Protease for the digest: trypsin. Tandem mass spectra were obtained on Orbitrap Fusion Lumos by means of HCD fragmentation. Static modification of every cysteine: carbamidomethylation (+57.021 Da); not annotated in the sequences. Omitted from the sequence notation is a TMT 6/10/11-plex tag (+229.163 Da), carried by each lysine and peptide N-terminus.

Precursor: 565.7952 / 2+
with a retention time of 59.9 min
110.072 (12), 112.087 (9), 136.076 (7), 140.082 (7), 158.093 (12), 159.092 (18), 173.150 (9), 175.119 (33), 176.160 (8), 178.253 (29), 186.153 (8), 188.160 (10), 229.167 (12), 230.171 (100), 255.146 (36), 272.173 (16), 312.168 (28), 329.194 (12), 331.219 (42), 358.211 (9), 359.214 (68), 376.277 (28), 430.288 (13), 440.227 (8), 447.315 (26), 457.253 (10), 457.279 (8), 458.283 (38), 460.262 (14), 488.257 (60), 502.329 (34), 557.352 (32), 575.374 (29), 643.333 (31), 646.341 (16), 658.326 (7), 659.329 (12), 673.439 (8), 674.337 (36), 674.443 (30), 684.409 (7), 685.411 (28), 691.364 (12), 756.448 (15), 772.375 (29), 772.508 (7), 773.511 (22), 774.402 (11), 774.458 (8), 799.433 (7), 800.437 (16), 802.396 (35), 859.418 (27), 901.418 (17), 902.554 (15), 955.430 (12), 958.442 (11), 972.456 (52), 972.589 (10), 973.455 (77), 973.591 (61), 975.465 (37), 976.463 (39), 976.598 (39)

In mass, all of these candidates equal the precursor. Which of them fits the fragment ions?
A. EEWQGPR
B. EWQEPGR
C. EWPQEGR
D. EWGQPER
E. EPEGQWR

Answer: A, EEWQGPR.

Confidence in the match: 99%
Marked peaks: 230.171 (tag ion); 359.214 (b1); 488.257 (b2); 331.219 (a1); 674.337 (b3); 255.146 (y2-NH3); 802.396 (b4); 175.119 (y1); 643.333 (y5); 772.375 (y6); 312.168 (y3-NH3); 859.418 (b5); 159.092 (immonium W); 646.341 (a3); 272.173 (y2); 460.262 (a2); 329.194 (y3); 158.093 (y1-NH3); 774.402 (a4); 457.253 (y4); 112.087 (immonium R-NH3); 440.227 (y4-NH3)